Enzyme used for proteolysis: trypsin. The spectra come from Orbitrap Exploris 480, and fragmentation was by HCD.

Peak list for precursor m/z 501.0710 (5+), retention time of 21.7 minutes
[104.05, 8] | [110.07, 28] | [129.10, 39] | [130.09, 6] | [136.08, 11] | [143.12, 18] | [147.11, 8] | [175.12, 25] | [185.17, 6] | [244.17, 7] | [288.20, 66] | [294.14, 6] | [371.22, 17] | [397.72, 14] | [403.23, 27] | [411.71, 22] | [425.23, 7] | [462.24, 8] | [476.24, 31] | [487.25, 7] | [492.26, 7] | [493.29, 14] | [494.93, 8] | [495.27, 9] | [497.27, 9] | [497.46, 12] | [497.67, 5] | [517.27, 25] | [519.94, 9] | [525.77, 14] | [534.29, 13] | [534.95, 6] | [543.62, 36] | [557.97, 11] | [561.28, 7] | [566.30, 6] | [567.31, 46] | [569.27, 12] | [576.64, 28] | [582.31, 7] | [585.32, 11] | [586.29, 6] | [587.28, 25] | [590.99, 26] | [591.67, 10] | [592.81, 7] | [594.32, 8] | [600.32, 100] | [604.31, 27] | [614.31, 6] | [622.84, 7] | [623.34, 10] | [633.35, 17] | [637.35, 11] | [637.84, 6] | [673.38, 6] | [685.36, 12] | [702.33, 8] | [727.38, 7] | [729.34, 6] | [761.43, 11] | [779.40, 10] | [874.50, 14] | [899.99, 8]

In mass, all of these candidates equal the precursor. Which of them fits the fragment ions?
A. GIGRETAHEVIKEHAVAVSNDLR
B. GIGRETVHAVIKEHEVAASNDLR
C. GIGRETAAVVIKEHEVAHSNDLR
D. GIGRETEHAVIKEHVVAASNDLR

Candidate A: GIGRETAHEVIKEHAVAVSNDLR.

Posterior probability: 99%
Peaks accounted for: 110.07 is imm(H), 143.12 is a(2), 175.12 is y(1), 288.20 is y(2), 294.14 is y(5)-NH3²⁺, 403.23 is y(3), 411.71 is b(8)²⁺, 476.24 is b(9)²⁺, 495.27 is b(5)-H2O, 497.46 is precursor-H2O⁵⁺, 517.27 is y(4), 519.94 is b(14)³⁺, 525.77 is b(10)²⁺, 543.62 is b(15)³⁺, 576.64 is b(16)³⁺, 582.31 is b(11)²⁺, 586.29 is y(5)-H2O, 587.28 is y(5)-NH3, 600.32 is b(17)³⁺, 604.31 is y(5), 633.35 is b(18)³⁺, 637.35 is b(12)-H2O²⁺, 637.84 is b(12)-NH3²⁺, 685.36 is b(7)